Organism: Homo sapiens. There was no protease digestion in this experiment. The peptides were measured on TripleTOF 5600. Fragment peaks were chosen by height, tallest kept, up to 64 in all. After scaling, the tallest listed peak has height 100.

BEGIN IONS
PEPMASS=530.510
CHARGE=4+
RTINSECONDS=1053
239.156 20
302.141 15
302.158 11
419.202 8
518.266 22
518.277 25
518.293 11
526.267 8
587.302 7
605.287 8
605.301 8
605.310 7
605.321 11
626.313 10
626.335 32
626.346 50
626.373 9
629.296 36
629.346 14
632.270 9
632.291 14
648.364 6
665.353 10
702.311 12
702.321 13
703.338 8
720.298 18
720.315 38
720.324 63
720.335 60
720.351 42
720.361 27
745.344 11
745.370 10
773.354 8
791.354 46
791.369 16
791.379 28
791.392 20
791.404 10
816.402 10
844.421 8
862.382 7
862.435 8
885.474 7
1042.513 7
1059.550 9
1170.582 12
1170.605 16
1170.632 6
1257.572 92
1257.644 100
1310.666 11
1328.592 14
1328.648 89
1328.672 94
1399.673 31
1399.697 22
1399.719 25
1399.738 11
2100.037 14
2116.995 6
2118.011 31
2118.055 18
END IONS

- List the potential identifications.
  VRFDSDAASQRMEPRAPW (high)

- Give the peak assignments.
  302.158: y2
626.346: y5
1042.513: y8
1170.582: y9
1257.644: y10
629.296: y10++
1328.648: y11
1399.697: y12
518.277: b4
605.301: b5
720.335: b6
791.369: b7
862.382: b8
1310.666: y11-H2O
239.156: b2-NH3
587.302: b5-H2O
702.321: b6-H2O
773.354: b7-H2O
844.421: b8-H2O
526.267: prec-NH3++++
419.202: internal-RFD

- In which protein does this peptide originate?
  HLA class I histocompatibility antigen, A alpha chain (HLA-A, P04439), residues 58 to 75.

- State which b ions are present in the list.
  b4, b5, b6, b7 and b8.

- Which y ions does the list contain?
  y2, y5, y8, y9, y10, y11 and y12.